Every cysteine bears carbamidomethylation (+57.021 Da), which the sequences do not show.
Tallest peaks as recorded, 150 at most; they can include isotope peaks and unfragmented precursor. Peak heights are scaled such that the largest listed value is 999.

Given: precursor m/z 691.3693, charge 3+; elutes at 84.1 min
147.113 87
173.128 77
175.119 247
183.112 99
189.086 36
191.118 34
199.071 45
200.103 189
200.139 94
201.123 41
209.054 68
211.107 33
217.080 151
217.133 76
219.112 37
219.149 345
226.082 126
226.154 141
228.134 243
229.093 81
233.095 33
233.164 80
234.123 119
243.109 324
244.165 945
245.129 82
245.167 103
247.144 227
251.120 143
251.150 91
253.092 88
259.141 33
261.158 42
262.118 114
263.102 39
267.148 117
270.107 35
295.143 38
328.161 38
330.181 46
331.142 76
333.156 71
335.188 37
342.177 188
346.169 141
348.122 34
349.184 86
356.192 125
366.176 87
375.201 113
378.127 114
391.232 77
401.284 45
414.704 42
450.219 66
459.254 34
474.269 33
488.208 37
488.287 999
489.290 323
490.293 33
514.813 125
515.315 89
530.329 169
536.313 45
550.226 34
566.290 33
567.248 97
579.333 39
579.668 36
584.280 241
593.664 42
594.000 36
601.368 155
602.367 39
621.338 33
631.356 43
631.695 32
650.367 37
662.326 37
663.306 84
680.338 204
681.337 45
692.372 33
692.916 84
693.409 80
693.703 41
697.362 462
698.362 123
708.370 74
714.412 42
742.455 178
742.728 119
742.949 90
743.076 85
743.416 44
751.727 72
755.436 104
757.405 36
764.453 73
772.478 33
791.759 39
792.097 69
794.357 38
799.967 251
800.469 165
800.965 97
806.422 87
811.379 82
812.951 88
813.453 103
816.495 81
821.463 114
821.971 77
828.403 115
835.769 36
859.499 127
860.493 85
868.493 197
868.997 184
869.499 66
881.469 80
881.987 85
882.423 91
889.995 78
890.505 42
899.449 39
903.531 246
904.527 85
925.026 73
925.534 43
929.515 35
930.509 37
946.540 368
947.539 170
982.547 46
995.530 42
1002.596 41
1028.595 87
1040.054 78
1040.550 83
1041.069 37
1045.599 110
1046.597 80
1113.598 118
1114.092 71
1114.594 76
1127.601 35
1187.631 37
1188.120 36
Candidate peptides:
1. NQLNNIMAQVSSK(carb)IPFPK, probability 90%
Explained intensity: 41%
Bond coverage: 15 of 17
Neutral mass: 2071.086 Da
Residues whose order the peaks leave open: N1-Q2
Fragment matches: y1 at 147.113 | b2-NH3 at 226.082 | y2-H2O at 226.154 | b2 at 243.109 | y2 at 244.165 | y2 13C at 245.167 | SSK(carb)-H2O internal at 328.161 | MAQ internal at 331.142 | LNN internal at 342.177 | SSK(carb) internal at 346.169 | b3 at 356.192 | y3 at 391.232 | SSK(carb)I internal at 459.254 | y4 at 488.287 | y4 13C at 489.290 | y4 13C2 at 490.293 | b5-NH3 at 567.248 | b5 at 584.280 | y5 at 601.368 | y5 13C at 602.367 | b6-NH3 at 680.338 | b6-NH3 13C at 681.337 | b6 at 697.362 | b6 13C at 698.362 | y6-NH3 at 755.436 | y6 at 772.478 | b7-NH3 at 811.379 | b7 at 828.403 | y7 at 859.499 | b8-NH3 at 882.423 | b8 at 899.449 | y8-NH3 at 929.515 | y8 at 946.540 | y8 13C at 947.539 | y9 at 1045.599 | y9 13C at 1046.597

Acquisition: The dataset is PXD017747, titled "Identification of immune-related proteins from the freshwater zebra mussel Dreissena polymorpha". Derived from Dreissena polymorpha. The protease used was trypsin. The measurements were made on Q Exactive HF.